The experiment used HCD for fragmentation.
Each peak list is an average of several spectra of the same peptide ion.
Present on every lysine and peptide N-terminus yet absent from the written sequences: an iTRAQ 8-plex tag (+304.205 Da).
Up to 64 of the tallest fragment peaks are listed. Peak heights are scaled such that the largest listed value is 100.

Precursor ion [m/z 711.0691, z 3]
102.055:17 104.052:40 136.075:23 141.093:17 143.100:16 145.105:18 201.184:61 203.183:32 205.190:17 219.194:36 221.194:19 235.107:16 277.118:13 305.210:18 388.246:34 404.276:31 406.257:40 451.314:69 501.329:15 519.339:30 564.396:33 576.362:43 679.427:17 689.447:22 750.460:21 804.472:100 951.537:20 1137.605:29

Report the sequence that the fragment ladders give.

The precursor's neutral mass is 2130.185 Da, given m/z 711.0691 and charge 3+.

Series: y; read from: C-terminus; start: water plus a proton (19.018):
y1 451.314: +432.296 = K(+304.21)
y2 564.396: +113.082 = L/I
y3 679.427: +115.031 = D
y4 750.460: +71.033 = A
From the end of the y ladder to the whole peptide (MH+): 1380.73 = an open gap

The b-ion series, read from the N-terminus, with a start of 1.007 (one proton):
b1 406.257: +405.250 = T with the terminal +304.21
b2 519.339: +113.082 = L/I
b3 576.362: +57.023 = G
b4 689.447: +113.085 = L/I
b5 804.472: +115.025 = D
b6 951.537: +147.065 = F
b? 1137.605: +186.068 = a gap that may be W, or A + D, or E + G (this step gives no order)

Between the cleavages of b 1137.605 and y 750.460, by the precursor mass: 244.14 = a gap that may be F + P, or L/I + M (this step gives no order)

Reading, N- to C-terminus: TLGLDF<gap 186.068><gap 244.14>ADLK (unresolved stretches are given as masses). Each L may be isoleucine.

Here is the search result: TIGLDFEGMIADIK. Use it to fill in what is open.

The gap of 186.068 is EG, calculated 186.064.
The gap of 244.14 is MI, calculated 244.125.
Whole peptide: calculated 2130.186 Da, measured 2130.185.

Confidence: 99%
Interpreted peaks: 451.314 [y1], 564.396 [y2], 679.427 [y3], 750.460 [y4], 406.257 [b1], 519.339 [b2], 576.362 [b3], 689.447 [b4], 804.472 [b5], 951.537 [b6], 1137.605 [b8], 501.329 [b2-18], 277.118 [internal FE], 102.055 [imm E], 104.052 [imm M], 305.210 [whole tag]